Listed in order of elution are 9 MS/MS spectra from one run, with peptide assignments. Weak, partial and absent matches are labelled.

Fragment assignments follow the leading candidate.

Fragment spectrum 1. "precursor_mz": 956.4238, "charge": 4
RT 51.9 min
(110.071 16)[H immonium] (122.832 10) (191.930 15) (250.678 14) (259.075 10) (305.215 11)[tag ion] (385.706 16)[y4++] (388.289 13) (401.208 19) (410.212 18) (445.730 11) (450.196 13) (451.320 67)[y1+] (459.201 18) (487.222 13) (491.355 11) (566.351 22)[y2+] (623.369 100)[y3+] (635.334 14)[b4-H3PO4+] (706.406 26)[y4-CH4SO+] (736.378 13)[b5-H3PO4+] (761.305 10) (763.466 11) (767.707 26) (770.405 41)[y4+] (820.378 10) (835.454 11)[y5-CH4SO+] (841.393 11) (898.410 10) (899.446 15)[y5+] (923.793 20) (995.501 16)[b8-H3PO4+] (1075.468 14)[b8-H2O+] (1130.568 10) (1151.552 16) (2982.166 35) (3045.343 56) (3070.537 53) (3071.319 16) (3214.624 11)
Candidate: (tmtpro)-SS(ph)SSTTASSS(ph)PSTVVHSAHSEAADSTEM(ox)GDK(tmtpro), 10%; else (tmtpro)-SSS(ph)STTASSS(ph)PSTVVHSAHSEAADSTEM(ox)GDK(tmtpro), 10%; else (tmtpro)-SSSS(ph)TTASSS(ph)PSTVVHSAHSEAADSTEM(ox)GDK(tmtpro), 5%; else (tmtpro)-S(ph)SSSTTASSS(ph)PSTVVHSAHSEAADSTEM(ox)GDK(tmtpro), 5%
Too few site-determining ions to place the modification firmly.

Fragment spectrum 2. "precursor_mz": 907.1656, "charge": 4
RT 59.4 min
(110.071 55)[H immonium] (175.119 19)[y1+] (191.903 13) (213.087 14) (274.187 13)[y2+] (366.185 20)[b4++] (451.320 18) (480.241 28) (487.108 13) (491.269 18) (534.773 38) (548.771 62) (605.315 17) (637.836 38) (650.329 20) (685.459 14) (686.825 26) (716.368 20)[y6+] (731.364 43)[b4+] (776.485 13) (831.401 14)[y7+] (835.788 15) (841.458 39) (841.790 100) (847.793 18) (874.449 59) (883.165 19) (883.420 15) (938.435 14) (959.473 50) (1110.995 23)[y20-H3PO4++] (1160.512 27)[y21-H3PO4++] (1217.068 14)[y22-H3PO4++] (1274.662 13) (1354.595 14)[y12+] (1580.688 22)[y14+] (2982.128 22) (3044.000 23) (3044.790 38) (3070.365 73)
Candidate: (tmtpro)-HSSDINHLVTQGRES(ph)PEGSYTDDANQEVR, 80%; else (tmtpro)-HSSDINHLVT(ph)QGRESPEGSYTDDANQEVR, 10%
Too few site-determining ions to place the modification firmly.
Organism: Mus musculus

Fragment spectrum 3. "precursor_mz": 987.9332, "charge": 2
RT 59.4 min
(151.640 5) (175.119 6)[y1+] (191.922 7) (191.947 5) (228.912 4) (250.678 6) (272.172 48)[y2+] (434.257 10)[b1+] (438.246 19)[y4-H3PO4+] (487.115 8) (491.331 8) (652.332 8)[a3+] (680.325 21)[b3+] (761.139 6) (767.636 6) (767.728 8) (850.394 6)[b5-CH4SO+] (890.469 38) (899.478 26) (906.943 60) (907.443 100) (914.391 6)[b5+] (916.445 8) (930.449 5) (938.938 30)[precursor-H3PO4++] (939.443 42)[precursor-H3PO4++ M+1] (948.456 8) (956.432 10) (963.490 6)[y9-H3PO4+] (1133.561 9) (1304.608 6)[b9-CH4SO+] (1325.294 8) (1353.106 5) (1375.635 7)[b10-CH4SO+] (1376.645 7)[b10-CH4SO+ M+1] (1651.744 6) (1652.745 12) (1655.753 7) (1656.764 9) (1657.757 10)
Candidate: (tmtpro)-EMDM(ox)SPEEVAPS(ph)PR, 90%
Calculated monoisotopic mass: 1973.8436 Da | Intensity explained: 37% | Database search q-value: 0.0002 | Organism: Mus musculus

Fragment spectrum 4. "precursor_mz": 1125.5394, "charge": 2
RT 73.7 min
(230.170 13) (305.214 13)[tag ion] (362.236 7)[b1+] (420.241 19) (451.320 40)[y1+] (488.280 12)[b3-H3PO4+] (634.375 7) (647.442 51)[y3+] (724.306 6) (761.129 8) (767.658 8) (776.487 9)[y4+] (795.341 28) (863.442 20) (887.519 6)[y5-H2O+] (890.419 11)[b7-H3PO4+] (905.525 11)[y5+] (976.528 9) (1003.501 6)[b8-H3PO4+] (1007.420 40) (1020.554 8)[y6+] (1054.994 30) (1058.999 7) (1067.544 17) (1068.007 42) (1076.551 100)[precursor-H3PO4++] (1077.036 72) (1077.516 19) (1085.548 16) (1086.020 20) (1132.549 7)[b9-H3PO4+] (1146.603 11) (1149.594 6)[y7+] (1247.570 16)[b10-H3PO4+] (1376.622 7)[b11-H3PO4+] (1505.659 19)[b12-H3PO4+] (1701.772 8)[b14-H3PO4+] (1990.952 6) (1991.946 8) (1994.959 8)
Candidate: (tmtpro)-GGS(ph)SGEELEDEEPVK(tmtpro), 90%; else (tmtpro)-GGSS(ph)GEELEDEEPVK(tmtpro), 10%
Too few site-determining ions to place the modification firmly.
Calculated monoisotopic mass: 2249.0597 Da | Intensity explained: 45% | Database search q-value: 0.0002 | Organism: Mus musculus

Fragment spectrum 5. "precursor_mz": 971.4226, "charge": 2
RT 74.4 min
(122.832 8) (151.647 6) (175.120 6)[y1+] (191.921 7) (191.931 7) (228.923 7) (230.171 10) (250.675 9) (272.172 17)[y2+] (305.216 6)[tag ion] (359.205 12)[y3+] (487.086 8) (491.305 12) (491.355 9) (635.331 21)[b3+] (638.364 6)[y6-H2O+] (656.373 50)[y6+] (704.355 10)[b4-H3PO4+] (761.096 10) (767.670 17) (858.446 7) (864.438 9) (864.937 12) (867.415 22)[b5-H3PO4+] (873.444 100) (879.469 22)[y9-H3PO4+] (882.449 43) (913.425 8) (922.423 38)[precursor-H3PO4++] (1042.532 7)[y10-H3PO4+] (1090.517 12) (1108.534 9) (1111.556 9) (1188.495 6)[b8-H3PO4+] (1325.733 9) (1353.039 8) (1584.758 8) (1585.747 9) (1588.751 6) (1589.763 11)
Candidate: (tmtpro)-SQDS(ph)YPGS(ph)PSLSPR, 98%
Calculated monoisotopic mass: 1940.8243 Da | Intensity explained: 38% | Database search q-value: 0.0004 | Organism: Mus musculus

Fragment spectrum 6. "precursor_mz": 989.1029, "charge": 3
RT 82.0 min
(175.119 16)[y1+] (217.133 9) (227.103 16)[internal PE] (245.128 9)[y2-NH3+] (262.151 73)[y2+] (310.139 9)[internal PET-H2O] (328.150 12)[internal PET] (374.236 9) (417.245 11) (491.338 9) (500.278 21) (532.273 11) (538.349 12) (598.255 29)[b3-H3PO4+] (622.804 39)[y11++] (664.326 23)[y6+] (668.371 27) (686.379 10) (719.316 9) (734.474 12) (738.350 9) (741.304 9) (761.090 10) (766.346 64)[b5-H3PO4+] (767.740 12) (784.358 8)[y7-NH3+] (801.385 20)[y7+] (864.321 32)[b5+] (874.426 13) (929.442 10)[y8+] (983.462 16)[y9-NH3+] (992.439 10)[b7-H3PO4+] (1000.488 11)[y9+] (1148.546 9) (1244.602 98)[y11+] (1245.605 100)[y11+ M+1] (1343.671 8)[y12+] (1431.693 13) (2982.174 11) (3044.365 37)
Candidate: (tmtpro)-S(ph)GS(ph)PAPETTNESVPFAQHSSLDSR, 90%
Calculated monoisotopic mass: 2964.2864 Da | Intensity explained: 70% | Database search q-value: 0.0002 | Organism: Mus musculus

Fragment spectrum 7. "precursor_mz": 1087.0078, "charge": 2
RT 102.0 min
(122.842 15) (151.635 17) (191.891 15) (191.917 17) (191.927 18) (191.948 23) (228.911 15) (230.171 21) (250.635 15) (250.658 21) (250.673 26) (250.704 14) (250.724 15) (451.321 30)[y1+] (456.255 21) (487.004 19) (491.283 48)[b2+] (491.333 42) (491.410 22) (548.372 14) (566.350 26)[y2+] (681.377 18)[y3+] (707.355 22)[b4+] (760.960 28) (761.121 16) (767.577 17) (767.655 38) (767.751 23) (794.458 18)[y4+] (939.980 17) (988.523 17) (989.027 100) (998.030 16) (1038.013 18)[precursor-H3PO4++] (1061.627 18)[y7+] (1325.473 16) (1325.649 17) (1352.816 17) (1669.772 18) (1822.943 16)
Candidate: (tmtpro)-ADSEAS(ph)S(ph)GPLLDDK(tmtpro), 95%
Calculated monoisotopic mass: 2171.9886 Da | Intensity explained: 22% | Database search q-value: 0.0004 | Organism: Mus musculus

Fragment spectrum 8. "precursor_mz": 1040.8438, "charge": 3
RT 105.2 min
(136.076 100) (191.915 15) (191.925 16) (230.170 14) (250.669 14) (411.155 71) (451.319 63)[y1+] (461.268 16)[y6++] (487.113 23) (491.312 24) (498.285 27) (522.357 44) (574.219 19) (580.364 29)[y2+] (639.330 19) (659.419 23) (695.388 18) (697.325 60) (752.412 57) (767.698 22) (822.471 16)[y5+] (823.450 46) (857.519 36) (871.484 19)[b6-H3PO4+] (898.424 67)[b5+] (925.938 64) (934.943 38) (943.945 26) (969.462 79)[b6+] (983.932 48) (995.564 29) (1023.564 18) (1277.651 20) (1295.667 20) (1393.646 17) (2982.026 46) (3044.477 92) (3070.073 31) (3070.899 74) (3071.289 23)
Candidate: (tmtpro)-SS(ph)PEIAPSDVTDESEAVTVAGNEK(tmtpro), 85%; else (tmtpro)-S(ph)SPEIAPSDVTDESEAVTVAGNEK(tmtpro), 5%
Too few site-determining ions to place the modification firmly.
Calculated monoisotopic mass: 3119.5044 Da | Intensity explained: 19% | Organism: Mus musculus

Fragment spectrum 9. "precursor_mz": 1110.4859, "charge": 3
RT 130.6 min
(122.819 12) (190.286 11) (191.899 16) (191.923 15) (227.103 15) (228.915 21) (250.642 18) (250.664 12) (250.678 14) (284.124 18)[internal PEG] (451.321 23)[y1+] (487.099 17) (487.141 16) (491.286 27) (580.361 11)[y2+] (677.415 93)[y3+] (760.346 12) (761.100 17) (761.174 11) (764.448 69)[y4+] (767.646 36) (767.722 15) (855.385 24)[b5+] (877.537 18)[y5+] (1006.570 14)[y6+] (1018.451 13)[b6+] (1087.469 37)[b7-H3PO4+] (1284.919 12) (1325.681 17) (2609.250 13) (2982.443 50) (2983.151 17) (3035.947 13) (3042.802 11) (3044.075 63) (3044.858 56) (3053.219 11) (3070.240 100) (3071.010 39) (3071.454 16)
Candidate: (tmtpro)-SSC(cam)SEYS(ph)PSIES(ph)DPEGFEISPEK(tmtpro), 45%; else (tmtpro)-SSC(cam)SEYS(ph)PS(ph)IESDPEGFEISPEK(tmtpro), 45%
Too few site-determining ions to place the modification firmly.
Organism: Mus musculus

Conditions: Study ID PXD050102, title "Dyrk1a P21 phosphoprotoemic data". Organism: Mus musculus. Recorded for this sample: material: whole brain; time: postnatal day 21; extract: phosphopeptide immunoaffinity enrichment. Digestion: trypsin. Instrument used: Orbitrap Fusion. Fragmentation used: HCD.